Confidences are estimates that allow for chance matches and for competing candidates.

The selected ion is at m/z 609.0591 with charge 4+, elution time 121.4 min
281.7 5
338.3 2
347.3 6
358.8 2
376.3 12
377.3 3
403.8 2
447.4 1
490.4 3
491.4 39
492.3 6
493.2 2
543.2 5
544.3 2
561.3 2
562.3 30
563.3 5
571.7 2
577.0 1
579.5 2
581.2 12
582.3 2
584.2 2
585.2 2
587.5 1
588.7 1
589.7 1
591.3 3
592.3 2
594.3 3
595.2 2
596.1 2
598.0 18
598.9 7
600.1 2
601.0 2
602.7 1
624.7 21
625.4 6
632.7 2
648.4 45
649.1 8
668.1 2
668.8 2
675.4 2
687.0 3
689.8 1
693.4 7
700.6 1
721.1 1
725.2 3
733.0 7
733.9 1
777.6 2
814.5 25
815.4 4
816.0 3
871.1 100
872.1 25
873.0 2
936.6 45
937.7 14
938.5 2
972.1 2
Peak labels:
y4 2+ 347.3
y1 376.3
y1 iso1 377.3
y2 491.4
y2 iso1 492.3
y3 562.3
y3 iso1 563.3
y4 693.4
b10 2+ 733.0
b11 2+ 814.5
b12 2+ 871.1
b13 2+ 936.6
b14 2+ 972.1
Possible peptides:
* (tmt)-LEYNYNSHN(deam)VYIMADK(tmt) (likely)
* (tmt)-LEYNYN(deam)SHNVYIMADK(tmt) (unlikely)
* (tmt)-LEYN(deam)YNSHNVYIMADK(tmt) (unlikely)
Localization is not certain.
Protein: Green fluorescent protein (GFP, P42212)
Protein's organism: Aequorea victoria
Precursor neutral mass: 2432.207 Da

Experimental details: The sample was prepared from Homo sapiens. The digestion used trypsin. How were the spectra acquired? On Orbitrap Fusion, using CID. MS2 resolution: low (0.5 m/z tolerance).